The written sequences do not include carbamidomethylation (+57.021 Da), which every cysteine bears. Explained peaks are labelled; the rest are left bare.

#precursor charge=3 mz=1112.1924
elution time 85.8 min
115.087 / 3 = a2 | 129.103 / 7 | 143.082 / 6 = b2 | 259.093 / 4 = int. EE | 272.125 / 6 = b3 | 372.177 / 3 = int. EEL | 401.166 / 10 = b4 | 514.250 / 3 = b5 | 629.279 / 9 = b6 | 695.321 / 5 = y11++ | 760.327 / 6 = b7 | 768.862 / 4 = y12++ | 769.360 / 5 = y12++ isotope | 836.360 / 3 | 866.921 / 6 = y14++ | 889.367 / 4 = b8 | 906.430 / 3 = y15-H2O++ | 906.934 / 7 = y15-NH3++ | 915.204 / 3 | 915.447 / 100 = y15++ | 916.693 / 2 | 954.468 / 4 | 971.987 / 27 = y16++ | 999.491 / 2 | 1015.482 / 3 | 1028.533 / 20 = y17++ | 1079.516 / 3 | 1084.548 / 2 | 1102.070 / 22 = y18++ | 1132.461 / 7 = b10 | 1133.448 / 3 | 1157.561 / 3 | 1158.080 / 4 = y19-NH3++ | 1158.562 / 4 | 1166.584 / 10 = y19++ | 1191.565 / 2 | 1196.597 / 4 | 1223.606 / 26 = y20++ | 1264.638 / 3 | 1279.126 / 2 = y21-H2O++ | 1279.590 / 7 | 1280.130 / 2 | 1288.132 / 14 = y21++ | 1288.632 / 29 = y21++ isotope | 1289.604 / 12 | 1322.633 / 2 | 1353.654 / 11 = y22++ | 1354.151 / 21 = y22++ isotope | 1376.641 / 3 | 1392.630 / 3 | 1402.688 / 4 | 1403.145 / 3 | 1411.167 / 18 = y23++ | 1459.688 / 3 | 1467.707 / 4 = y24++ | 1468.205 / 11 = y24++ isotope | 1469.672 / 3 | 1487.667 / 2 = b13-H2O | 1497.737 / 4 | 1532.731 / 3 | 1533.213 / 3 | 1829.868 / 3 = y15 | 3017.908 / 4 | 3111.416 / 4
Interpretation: AAEELDMENEFLLPPVFGEEYEEQPRPR
Posterior probability: 99%
Other contenders: -
Formula: C148H220N36O50S
Mass error: +1.6 ppm
Matched intensity: 79%
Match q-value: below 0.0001
Protein match: Zinc finger MYM-type protein 2 (Zmym2, Q9CU65)
Residues: 1012-1039
Organism: Mus musculus
Precursor neutral mass: 3333.555 Da
Order not shown by the fragments: P15-V16, G18-R28

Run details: Species sampled: Mus musculus. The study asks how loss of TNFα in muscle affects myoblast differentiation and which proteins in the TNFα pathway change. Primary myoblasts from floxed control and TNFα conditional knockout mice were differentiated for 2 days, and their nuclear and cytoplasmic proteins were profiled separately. The protease used was trypsin. The peptide ions were fragmented by HCD; the mass spectrometer was Orbitrap Exploris 480.